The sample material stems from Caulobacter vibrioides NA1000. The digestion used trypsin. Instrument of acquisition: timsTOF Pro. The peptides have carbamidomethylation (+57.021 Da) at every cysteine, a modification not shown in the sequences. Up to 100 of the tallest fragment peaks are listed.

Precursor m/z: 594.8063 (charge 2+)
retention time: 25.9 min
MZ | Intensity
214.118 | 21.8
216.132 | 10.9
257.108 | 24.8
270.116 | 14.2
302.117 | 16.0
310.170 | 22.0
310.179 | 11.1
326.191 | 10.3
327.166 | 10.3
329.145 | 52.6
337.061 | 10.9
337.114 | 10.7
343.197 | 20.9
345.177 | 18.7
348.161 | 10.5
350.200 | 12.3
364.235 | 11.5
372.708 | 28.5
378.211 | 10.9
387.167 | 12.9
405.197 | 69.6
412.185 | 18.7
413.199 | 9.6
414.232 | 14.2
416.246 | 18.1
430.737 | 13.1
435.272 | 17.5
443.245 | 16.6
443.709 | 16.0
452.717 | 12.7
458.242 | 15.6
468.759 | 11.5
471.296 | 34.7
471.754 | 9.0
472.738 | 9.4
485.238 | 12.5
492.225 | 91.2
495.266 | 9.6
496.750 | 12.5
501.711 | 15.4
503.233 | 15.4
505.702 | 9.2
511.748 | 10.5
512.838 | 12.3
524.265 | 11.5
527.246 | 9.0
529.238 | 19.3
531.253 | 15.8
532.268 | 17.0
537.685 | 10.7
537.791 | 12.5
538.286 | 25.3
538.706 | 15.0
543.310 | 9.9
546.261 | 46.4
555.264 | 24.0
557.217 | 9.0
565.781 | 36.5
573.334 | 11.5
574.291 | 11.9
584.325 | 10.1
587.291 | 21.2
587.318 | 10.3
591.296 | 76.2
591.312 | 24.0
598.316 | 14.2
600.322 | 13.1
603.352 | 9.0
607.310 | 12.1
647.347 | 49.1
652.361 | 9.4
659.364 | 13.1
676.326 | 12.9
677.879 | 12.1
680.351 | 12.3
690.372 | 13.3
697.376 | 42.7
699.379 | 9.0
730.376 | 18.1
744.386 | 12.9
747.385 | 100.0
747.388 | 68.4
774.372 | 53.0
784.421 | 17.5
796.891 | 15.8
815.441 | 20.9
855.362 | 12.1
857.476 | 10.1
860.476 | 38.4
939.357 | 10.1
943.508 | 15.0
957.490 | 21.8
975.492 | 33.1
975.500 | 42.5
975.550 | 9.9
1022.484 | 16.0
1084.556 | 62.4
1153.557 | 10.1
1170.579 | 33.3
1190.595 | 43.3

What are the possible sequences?
NVDIGVVSKEE
Confidence in the match: near certain

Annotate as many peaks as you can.
405.20 -> y3; 492.23 -> y4; 591.30 -> y5; 690.37 -> y6; 747.39 -> y7; 860.48 -> y8; 430.74 -> y8^2; 975.50 -> y9; 537.79 -> y10^2; 214.12 -> b2; 329.15 -> b3; 598.32 -> b6; 697.38 -> b7; 784.42 -> b8; 957.49 -> y9-H2O; 680.35 -> b7-NH3; 327.17 -> internal-SKE-H2O; 343.20 -> internal-GVVS; 345.18 -> internal-SKE

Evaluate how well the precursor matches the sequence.
From the calculated m/z, 594.8090, an error of -4.5 ppm follows.